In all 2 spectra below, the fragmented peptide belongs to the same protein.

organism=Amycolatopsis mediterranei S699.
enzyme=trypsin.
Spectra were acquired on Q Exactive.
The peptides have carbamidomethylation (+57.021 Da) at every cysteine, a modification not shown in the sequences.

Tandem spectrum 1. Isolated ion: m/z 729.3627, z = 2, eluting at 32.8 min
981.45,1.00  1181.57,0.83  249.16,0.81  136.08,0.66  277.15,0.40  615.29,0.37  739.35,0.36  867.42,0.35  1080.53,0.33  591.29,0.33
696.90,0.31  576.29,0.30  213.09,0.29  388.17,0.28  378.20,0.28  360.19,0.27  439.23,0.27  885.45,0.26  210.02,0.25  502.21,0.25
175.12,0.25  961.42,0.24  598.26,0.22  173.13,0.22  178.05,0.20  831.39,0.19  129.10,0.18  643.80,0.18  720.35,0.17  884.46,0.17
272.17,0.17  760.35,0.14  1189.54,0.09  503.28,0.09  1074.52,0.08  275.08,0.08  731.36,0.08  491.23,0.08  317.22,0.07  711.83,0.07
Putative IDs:
1) YLTVNQYHTYR, probability 99%
Labelled peaks: immonium Y = 136.08 | y1 = 175.12 | a2 = 249.16 | b2 = 277.15 | b3-18 = 360.19 | b3 = 378.20 | y3 = 439.23 | y7^2+ = 491.23 | y4 = 576.29 | y9^2+ = 591.29 | y5 = 739.35 | y6 = 867.42 | y7 = 981.45 | y8 = 1080.53 | y9 = 1181.57

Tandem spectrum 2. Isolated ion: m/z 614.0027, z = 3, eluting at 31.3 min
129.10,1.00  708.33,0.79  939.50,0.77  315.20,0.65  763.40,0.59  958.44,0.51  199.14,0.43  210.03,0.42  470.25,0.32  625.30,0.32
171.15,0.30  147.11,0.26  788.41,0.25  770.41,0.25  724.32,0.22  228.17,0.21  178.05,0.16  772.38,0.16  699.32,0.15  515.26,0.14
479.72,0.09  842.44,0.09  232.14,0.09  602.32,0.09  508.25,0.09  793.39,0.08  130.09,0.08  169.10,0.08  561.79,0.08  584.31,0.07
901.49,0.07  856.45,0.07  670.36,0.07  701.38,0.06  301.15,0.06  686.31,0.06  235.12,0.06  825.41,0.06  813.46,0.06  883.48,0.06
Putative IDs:
1) KGDTVTVSLPAANRDPAK, probability 99%
Labelled peaks: y1-18 = 129.10 | y1-17 = 130.09 | y1 = 147.11 | b2-17 = 169.10 | b3 = 301.15 | y3 = 315.20 | y9^2+ = 470.25 | y11-17^2+ = 561.79 | b6-18 = 584.31 | b6 = 602.32 | internal PAANRD = 625.30 | y13^2+ = 670.36 | b7 = 701.38 | b15^2+ = 763.40 | b8-18 = 770.41 | b8 = 788.41 | y8-17 = 825.41 | y8 = 842.44 | y17^2+ = 856.45 | b9-18 = 883.48 | b9 = 901.49 | y9 = 939.50

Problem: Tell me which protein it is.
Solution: Cytochrome P450 (RAM_03150, A0A9R0NR61).

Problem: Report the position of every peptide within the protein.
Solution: YLTVNQYHTYR (277-287), KGDTVTVSLPAANRDPAK (302-319).

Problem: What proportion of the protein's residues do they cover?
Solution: Coverage 7% (29/396 residues).